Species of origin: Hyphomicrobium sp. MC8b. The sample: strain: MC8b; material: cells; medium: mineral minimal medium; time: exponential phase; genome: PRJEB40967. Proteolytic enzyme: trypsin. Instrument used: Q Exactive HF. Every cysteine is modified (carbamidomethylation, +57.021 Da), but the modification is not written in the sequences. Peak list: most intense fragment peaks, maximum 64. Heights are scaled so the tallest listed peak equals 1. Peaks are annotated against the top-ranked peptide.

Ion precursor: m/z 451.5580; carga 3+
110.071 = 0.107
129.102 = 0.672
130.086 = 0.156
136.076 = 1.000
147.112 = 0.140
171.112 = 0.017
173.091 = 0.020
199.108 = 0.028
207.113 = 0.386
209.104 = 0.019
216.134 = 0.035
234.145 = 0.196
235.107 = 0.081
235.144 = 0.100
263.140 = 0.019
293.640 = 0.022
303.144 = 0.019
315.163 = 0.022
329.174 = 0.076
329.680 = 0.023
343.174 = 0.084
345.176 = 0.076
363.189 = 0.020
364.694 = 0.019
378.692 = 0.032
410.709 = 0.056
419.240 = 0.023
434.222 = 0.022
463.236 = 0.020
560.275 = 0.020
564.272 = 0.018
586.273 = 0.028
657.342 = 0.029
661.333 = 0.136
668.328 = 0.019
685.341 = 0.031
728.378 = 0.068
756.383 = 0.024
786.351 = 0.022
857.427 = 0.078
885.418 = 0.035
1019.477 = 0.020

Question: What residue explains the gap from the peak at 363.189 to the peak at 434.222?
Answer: That is a gap of 71.033, so it matches alanine (A) (residue mass 71.037).

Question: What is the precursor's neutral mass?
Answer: In daltons, 1351.652, from (m/z − 1.00728) × 3.

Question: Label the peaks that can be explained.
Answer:
- 147.112: y1
- 234.145: y2
- 363.189: y3
- 434.222: y4
- 1019.477: y8
- 235.107: b2
- 560.275: b9++
- 129.102: y1-H2O
- 130.086: y1-NH3
- 216.134: y2-H2O
- 345.176: y3-H2O
- 173.091: y3-H2O++
- 209.104: y4-NH3++
- 207.113: a2
- 235.144: YV-CO internal
- 263.140: YV internal
- 419.240: VYR internal
- 586.273: YREH internal
- 110.071: imm. H
- 136.076: imm. Y

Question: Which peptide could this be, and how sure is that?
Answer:
1. AYVYREHAESK: 99%

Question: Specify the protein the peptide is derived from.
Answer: Elongation factor G (HYPDE_35938, N0B5M7, Hyphomicrobium denitrificans), residues 207 to 217.

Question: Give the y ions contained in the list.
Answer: y1, y2, y3, y4 and y8.

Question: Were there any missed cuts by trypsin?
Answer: 1 missed, following R5.